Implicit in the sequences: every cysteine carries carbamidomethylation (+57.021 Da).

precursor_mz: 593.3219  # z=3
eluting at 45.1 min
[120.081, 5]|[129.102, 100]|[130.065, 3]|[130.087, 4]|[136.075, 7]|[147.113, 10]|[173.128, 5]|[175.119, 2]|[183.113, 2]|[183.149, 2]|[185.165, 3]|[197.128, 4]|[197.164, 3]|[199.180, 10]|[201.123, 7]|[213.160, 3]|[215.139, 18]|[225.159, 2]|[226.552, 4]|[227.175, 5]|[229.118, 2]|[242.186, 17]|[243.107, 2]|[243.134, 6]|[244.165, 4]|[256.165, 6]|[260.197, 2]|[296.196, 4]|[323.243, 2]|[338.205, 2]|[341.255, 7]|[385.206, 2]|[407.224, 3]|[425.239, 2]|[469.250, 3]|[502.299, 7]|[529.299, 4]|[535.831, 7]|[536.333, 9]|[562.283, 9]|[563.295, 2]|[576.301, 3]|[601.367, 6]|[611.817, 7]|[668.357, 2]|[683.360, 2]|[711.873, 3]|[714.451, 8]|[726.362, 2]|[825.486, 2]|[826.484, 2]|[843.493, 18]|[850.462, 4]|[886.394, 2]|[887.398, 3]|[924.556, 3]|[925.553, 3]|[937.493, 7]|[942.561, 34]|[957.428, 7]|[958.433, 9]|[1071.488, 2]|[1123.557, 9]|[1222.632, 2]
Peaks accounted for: 147.113 is y1 | 850.462 is y9 | 937.493 is y10 | 469.250 is y10²⁺ | 1123.557 is y12 | 562.283 is y12²⁺ | 1222.632 is y13 | 611.817 is y13²⁺ | 668.357 is y14²⁺ | 711.873 is y15²⁺ | 243.134 is b2 | 129.102 is y1-H2O | 130.087 is y1-NH3 | 201.123 is y2-NH3 | 338.205 is b3-H2O | 425.239 is b4-H2O | 215.139 is a2
Putative IDs: {"EILSLVGESGSGKTTTAK": "probable, 90%"}
Modifications: none; Chemical formula: C75H132N20O29; Theoretical neutral mass: 1776.9469 Da; Matched intensity: 44%; Cleavages seen: 8 of 17; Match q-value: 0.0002

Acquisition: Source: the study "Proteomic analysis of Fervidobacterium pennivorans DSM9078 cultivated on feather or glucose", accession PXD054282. The sample is from Fervidobacterium pennivorans DSM 9078. Conditions of this sample: strain: DSM 9078; genome: CP003260. enzyme=trypsin. Acquired on Orbitrap Exploris 480.